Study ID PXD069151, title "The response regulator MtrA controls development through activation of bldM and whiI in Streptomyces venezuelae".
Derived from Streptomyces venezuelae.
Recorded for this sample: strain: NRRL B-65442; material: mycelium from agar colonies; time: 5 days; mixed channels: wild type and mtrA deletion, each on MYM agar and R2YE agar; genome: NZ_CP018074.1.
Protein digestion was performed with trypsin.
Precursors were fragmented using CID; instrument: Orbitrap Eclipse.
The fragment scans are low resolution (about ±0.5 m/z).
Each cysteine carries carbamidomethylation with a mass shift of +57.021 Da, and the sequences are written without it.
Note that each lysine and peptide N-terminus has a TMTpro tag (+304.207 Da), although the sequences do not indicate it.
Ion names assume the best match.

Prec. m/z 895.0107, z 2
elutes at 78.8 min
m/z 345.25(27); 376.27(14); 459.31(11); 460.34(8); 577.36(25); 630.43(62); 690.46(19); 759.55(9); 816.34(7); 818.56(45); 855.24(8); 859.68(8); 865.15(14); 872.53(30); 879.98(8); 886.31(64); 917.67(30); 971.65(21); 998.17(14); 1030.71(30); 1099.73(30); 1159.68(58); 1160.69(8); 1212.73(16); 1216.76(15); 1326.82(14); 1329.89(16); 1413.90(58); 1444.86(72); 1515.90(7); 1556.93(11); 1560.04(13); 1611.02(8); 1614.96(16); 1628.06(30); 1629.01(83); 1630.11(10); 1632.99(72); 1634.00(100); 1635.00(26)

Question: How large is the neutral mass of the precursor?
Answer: Subtract 1.00728 from the m/z and multiply the result by 2: 1788.007 Da.

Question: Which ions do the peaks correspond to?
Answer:
- b11, 1444.86
- p-H2O 2+, 886.31
- y6, 630.43
- b8, 1159.68
- y13, 1413.90
- b5, 818.56
- b6, 917.67
- y8, 872.53
- b7, 1030.71
- y10, 1099.73
- y3, 345.25
- b3, 577.36
- y9, 971.65
- b4, 690.46
- b13, 1614.96
- b10, 1329.89
- y11, 1212.73
- b9, 1216.76
- b1, 376.27
- y12, 1326.82
- y7, 759.55
- y4, 460.34
- b8 13C, 1160.69
- b12, 1515.90

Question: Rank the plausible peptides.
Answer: ASNIQVLEGLDAVR (prob. 99%)

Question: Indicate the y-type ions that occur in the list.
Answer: y3, y4, y6, y7, y8, y9, y10, y11, y12 and y13.

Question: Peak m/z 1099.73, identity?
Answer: The signal at m/z 1099.73 is annotated y10: the last 10 residues (QVLEGLDAVR), charge 1+.